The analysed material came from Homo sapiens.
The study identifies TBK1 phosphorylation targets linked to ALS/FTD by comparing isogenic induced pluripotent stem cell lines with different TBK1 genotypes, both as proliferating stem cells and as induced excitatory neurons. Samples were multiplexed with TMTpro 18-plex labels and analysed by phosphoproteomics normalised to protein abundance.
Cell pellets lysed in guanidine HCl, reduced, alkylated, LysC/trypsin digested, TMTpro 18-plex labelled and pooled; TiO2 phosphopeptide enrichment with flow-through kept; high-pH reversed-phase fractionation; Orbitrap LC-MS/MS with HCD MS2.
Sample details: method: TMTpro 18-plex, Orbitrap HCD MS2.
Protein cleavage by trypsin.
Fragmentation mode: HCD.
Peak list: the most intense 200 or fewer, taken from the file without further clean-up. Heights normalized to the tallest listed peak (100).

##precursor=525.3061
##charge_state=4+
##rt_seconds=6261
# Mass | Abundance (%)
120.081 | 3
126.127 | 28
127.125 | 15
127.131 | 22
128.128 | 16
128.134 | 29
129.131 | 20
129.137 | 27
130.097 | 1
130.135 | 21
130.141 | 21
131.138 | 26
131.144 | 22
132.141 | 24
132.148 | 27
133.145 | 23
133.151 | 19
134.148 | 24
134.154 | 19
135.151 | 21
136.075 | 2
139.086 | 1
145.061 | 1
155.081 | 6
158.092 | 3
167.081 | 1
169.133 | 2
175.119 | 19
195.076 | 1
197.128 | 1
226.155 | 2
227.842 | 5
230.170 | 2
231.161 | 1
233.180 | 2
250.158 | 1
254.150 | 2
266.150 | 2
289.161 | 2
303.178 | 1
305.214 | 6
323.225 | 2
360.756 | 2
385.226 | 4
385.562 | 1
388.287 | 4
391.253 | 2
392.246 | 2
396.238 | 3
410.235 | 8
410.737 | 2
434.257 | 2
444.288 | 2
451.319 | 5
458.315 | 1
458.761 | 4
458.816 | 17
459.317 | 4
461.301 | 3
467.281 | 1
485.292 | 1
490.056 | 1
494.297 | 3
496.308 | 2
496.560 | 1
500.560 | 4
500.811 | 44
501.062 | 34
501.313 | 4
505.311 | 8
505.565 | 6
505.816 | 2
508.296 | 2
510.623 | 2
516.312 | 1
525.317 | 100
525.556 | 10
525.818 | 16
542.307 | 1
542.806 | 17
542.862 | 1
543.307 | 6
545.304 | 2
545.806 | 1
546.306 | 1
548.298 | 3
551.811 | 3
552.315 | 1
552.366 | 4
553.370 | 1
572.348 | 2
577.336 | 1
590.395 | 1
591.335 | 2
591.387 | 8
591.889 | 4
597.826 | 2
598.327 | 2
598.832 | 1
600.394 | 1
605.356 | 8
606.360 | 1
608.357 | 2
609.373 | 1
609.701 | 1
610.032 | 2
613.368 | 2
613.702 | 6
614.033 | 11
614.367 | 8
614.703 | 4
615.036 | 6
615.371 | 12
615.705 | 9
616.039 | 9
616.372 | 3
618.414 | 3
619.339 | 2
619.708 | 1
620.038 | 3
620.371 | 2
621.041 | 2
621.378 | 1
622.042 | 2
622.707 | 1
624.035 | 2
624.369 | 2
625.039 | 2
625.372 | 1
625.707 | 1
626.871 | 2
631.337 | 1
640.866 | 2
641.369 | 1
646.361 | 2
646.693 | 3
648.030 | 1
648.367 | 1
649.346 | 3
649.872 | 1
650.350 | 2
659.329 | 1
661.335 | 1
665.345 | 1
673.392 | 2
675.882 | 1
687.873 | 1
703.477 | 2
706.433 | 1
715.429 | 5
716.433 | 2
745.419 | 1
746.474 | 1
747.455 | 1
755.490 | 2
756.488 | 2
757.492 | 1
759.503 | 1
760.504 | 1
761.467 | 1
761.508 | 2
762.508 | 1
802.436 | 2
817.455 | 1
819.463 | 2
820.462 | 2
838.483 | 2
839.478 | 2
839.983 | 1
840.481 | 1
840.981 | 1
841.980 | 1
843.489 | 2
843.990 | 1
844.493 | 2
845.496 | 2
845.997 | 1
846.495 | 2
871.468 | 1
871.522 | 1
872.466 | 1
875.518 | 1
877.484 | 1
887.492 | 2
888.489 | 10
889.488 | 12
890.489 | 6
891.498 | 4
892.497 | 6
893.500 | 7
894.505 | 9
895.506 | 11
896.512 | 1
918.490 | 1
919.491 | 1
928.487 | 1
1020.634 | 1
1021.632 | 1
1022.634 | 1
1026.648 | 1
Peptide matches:
  [+304.2071]-RQTEPVS[+79.9663]PVLK[+304.2071]R [99%]
PTMs: a TMTpro tag on the N-terminus, phosphorylation on S7 and a TMTpro tag on K11
Molecular formula: C77[13C]14H159N22[15N]4O27P
Precursor mass error: -0.2 ppm
Intensity explained: 54%
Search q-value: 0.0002
Measured neutral mass: 2097.195 Da
What each peak is:
- reporter ion, 126.127
- reporter ion, 127.125
- reporter ion, 127.131
- reporter ion, 128.128
- reporter ion, 128.134
- reporter ion, 129.131
- reporter ion, 129.137
- reporter ion, 130.135
- reporter ion, 130.141
- reporter ion, 131.138
- reporter ion, 131.144
- reporter ion, 132.141
- reporter ion, 132.148
- reporter ion, 133.145
- reporter ion, 133.151
- reporter ion, 134.148
- reporter ion, 134.154
- reporter ion, 135.151
- y1-NH3, 158.092
- y1, 175.119
- b1++, 231.161
- intact tag, 305.214
- y3++, 360.756
- b4++, 410.235
- b4++ isotope, 410.737
- b5++, 458.761
- y5++, 458.816
- y5++ isotope, 459.317
- precursor-H3PO4++++, 500.811
- precursor-H3PO4++++ isotope, 501.062
- precursor-H3PO4++++ 2nd isotope, 501.313
- b6++, 508.296
- b7-H3PO4++, 542.806
- y7-H3PO4++, 542.862
- b7-H3PO4++ isotope, 543.307
- b2-NH3, 572.348
- y2-NH3, 590.395
- b8-H3PO4++, 591.335
- y8-H3PO4++, 591.387
- y8-H3PO4++ isotope, 591.889
- b9-H3PO4++, 640.866
- b9-H3PO4++ isotope, 641.369
- b3-NH3, 673.392
- y3-NH3, 703.477
- y10-H3PO4++, 706.433
- b4-NH3, 802.436
- b4, 819.463